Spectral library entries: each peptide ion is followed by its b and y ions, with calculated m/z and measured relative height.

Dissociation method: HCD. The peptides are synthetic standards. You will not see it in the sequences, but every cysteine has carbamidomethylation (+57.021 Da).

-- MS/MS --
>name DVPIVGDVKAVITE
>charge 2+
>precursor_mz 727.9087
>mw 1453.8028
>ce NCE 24
Product m/z Height      label
-----------------------------------
148.060     4           y1
215.103     4           b2
249.108     26          y2
312.155     9           b3
362.192     4           y3
425.239     10          b4
524.308     9           b5
581.329     3           b6
603.858     1           b12++
620.861     100         y12++
654.382     2           b13++
660.393     2           y6
670.395     1           y13++
759.461     3           y7
795.425     1           b8
874.488     3           y8
931.509     20          y9
994.557     2           b10
1030.578    20          y10
1093.625    9           b11
1143.662    2           y11
1206.709    8           b12
1240.715    5           y12

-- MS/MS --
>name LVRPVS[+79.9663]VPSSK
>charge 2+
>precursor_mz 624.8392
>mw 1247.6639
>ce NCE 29
Product m/z Height      label
-----------------------------------
147.113     23          y1
213.160     7           b2
234.145     32          y2
321.177     9           y3
369.261     46          b3
392.186     12          y7++
418.230     100         y4
517.298     19          y5
518.763     5           y9++
565.382     10          b5
684.296     4           y6
732.380     3           b6
831.449     4           b7
880.418     14          y8

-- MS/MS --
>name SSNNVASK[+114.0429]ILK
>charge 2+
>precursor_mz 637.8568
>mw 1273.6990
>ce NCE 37
Product m/z Height      label
-----------------------------------
147.113     29          y1
175.071     12          b2
260.197     22          y2
289.114     5           b3
373.281     15          y3
403.157     24          b4
502.226     11          b5
615.419     13          y4
702.451     32          y5
773.488     100         y6
872.556     25          y7
986.599     13          y8
1100.642    3           y9

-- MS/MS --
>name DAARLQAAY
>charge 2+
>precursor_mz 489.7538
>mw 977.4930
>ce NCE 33
Product m/z Height      label
-----------------------------------
182.081     100         y1
187.071     14          b2
253.118     20          y2
258.108     3           b3
324.155     1           y3
328.180     15          b6++
363.698     11          b7++
414.210     11          b4
527.294     7           b5
655.352     31          b6
721.399     3           y6
726.389     49          b7
792.436     8           y7
797.426     32          b8

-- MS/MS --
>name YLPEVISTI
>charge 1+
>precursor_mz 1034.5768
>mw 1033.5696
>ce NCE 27
Product m/z Height      label
-----------------------------------
233.150     5           y2
277.155     10          b2
320.182     4           y3
374.207     3           b3
433.266     4           y4
503.250     22          b4
532.334     7           y5
602.318     100         b5
715.403     61          b6
758.429     85          y7
802.435     11          b7
903.482     7           b8

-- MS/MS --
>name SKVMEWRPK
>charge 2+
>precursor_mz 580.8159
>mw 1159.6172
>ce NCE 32
Product m/z Height      label
-----------------------------------
147.113     5           y1
216.134     64          b2
244.166     10          y2
315.203     36          b3
400.267     8           y3
423.718     3           y6++
446.243     5           b4
459.237     2           b7++
473.252     8           y7++
537.300     10          y8++
575.286     5           b5
586.346     42          y4
715.389     35          y5
846.429     98          y6
917.466     7           b7
945.497     100         y7

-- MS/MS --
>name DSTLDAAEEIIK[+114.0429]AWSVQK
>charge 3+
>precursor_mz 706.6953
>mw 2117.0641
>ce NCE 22
Product m/z Height      label
-----------------------------------
147.113     7           y1
203.066     15          b2
275.171     4           y2
304.114     14          b3
374.240     5           y3
417.198     8           b4
461.272     15          y4
480.767     14          y7++
532.225     5           b5
537.309     7           y8++
593.851     2           y9++
603.262     3           b6
647.351     17          y5
658.372     4           y10++
674.299     2           b7
700.849     5           b12++
718.388     14          y6
722.893     10          y11++
736.367     2           b13++
758.412     18          y12++
793.930     24          y13++
829.407     2           b14++
851.444     100         y14++
872.923     2           b15++
907.986     56          y15++
932.384     3           b9
958.510     46          y16++
960.526     6           y7
986.487     1           b17++
1045.468    4           b10
1073.610    4           y8
1158.552    3           b11

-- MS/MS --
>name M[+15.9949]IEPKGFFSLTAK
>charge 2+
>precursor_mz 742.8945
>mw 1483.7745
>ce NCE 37
Product m/z Height      label
-----------------------------------
147.113     69          y1
218.150     71          y2
261.127     100         b2
319.198     57          y3
390.169     80          b3
432.282     14          y4
483.741     2           b8++
499.787     15          y9++
519.314     28          y5
527.257     2           b9++
548.313     35          y10++
612.835     1           y11++
615.317     2           b5
666.382     23          y6
669.377     2           y12++
672.339     4           b6
813.451     11          y7
819.407     5           b7
870.472     62          y8
966.475     3           b8
998.567     17          y9
1053.507    8           b9
1095.620    67          y10
1166.591    2           b10
1224.662    10          y11
1337.746    2           y12

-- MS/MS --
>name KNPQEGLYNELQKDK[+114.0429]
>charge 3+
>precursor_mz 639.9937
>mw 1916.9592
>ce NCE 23
Product m/z Height      label
-----------------------------------
243.145     14          b2
261.156     24          y1
316.672     5           y4++
373.214     19          y5++
376.183     21          y2
384.206     7           b7++
437.735     6           y6++
465.738     5           b8++
468.257     5           b4
494.757     22          y7++
504.278     49          y3
522.759     20          b9++
576.288     22          y8++
587.280     95          b10++
597.299     12          b5
632.336     100         y4
643.822     28          b11++
654.321     19          b6
661.341     7           y10++
707.852     14          b12++
745.420     77          y5
767.405     74          b7
829.413     42          b14++
838.418     60          y13++
874.463     32          y6
895.439     27          y14++
930.468     38          b8
988.506     43          y7
1044.511    16          b9
1151.569    7           y8
1173.553    28          b10
1286.638    5           b11